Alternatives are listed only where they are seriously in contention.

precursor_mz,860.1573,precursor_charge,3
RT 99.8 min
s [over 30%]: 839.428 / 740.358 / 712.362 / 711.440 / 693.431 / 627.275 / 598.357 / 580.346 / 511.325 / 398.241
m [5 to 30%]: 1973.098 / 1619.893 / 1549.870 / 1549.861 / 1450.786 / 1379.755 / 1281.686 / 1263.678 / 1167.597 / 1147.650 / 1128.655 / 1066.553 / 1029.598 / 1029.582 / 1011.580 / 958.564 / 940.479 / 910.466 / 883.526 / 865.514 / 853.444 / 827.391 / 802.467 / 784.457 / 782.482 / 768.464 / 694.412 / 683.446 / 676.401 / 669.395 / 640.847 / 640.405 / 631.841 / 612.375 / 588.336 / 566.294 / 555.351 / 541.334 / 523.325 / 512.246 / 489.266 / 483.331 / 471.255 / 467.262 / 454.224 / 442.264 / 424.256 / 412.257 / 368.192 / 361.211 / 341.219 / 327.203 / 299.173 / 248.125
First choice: IVNAISLPAQSAGN(+0.98)LVAGVTIVQLTQ (probable)
Modified residues: deamidation on N14
Elemental formula: C114H196N30O37
Monoisotopic mass: 2577.4378 Da
Intensity explained: 58%
Bond coverage: 13 of 25
Precursor neutral mass: 2577.450 Da
Order not fixed by the main ion series: I1-N3, P8-L15, G18-V19, T20-I21, T25-Q26
Matched peaks:
ion	m/z
y2	248.125
NAI internal	299.173
b3	327.203
IVQ internal	341.219
y3	361.211
b4	398.241
TIVQ internal	442.264
y4-H2O	471.255
a5	483.331
y4	489.266
b5	511.325
PAQSAG internal	512.246
b6-H2O	580.346
y5	588.336
b6	598.357
a7	683.446
b7-H2O	693.431
b7-NH3	694.412
b7	711.440
y7-H2O	784.457
y7	802.467
y8-H2O	883.526
y9	958.564
y10-H2O	1011.580
y10	1029.598
y11	1128.655
b12-H2O	1147.650
b15	1450.786
b16	1549.861
b21-H2O	1973.098

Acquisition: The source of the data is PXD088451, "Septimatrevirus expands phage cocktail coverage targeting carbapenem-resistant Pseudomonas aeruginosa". Proteins were digested with trypsin. Note that the instrument was timsTOF HT.